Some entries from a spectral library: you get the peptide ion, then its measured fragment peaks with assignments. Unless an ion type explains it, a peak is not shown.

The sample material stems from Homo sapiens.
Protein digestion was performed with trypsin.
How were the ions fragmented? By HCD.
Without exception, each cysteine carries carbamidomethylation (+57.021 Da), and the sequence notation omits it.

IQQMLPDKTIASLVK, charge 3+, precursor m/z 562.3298
{129.10, 100} y1-H2O
{130.09, 36} y1-NH3
{147.11, 59} y1
{225.12, 16} b2-NH3
{242.15, 45} b2
{246.18, 18} y2
{326.17, 11} int(LPD)
{341.18, 17} int(PDK)
{373.19, 17} int(QML)
{517.33, 18} y5
{630.41, 10} y6
{731.47, 25} y7
{1071.64, 50} y10
Chance of being right: 0.90

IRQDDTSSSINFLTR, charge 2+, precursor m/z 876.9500
{101.07, 13} immonium Q
{112.09, 14} immonium R-NH3
{120.08, 59} immonium F
{158.09, 15} y1-NH3
{175.12, 80} y1
{253.17, 63} b2-NH3
{259.14, 19} y2-NH3
{270.19, 23} b2
{276.17, 10} y2
{513.28, 53} b4
{628.30, 100} b5
{650.36, 14} y5
{811.90, 18} y14-NH3^2+
{867.94, 17} precursor-H2O^2+
{868.44, 34} precursor-NH3^2+
{937.51, 18} y8
{972.44, 10} b9-H2O
{990.45, 19} b9
{1024.54, 18} y9
{1075.55, 12} a10
{1103.53, 10} b10
{1125.59, 82} y10
{1217.58, 25} b11
{1240.61, 37} y11
{1337.64, 11} y12-H2O
{1355.65, 12} y12
{1483.71, 15} y13
Chance of being right: 0.99